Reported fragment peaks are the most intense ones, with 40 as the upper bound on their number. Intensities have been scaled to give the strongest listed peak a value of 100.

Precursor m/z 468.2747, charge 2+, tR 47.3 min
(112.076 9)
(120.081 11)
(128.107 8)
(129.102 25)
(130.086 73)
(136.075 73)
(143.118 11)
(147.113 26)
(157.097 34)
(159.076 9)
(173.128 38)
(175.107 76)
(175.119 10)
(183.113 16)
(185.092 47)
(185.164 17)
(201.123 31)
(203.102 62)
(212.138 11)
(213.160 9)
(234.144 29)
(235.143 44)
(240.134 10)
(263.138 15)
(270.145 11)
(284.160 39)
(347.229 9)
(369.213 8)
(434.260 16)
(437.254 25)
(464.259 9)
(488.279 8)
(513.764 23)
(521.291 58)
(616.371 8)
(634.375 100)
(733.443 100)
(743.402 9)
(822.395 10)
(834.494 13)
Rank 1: TTVLSSLSK (prob. 0.99)
Modified residues: none
Formula: C40H74N10O15
Cleavages seen: 8 of 8
Protein: Helicase ATP-binding domain-containing protein (AXG93_4316s1000, A0A176VRR5)
Residues whose order the peaks leave open: none
Peak annotations:
(112.076 9) "n/a"
(120.081 11) "n/a"
(128.107 8) "n/a"
(129.102 25) "y1-H2O"
(130.086 73) "y1-NH3"
(136.075 73) "n/a"
(143.118 11) "n/a"
(147.113 26) "y1"
(157.097 34) "n/a"
(159.076 9) "n/a"
(173.128 38) "internal TV-CO"
(175.107 76) "a2"
(175.119 10) "n/a"
(183.113 16) "internal TV-H2O"
(185.092 47) "b2-H2O"
(185.164 17) "internal VL-CO"
(201.123 31) "internal TV"
(203.102 62) "b2"
(212.138 11) "n/a"
(213.160 9) "internal VL"
(234.144 29) "y2"
(235.143 44) "n/a"
(240.134 10) "n/a"
(263.138 15) "n/a"
(270.145 11) "n/a"
(284.160 39) "b3-H2O"
(347.229 9) "y3"
(369.213 8) "n/a"
(434.260 16) "y4"
(437.254 25) "n/a"
(464.259 9) "n/a"
(488.279 8) "n/a"
(513.764 23) "n/a"
(521.291 58) "y5"
(616.371 8) "n/a"
(634.375 100) "y6"
(733.443 100) "y7"
(743.402 9) "n/a"
(822.395 10) "n/a"
(834.494 13) "y8"

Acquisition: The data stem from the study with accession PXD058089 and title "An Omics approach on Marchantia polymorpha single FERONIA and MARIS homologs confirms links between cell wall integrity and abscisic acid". The material is from Marchantia polymorpha. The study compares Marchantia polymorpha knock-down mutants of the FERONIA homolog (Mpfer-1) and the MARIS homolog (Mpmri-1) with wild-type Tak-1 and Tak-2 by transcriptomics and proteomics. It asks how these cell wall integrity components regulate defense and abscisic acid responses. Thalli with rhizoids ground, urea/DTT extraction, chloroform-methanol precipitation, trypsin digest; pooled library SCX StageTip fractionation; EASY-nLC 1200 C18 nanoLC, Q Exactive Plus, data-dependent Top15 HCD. Sample details: run type: fraction series; material: thallus with rhizoids; pooled conditions: Tak-1, Tak-2, Mpfer-1, Mpmri-1; extract: strong cation exchange fractionation; fraction: SCX fraction 6. Enzymatic digestion was performed using trypsin. The peptide ions were fragmented by HCD; the mass spectrometer was Q Exactive Plus.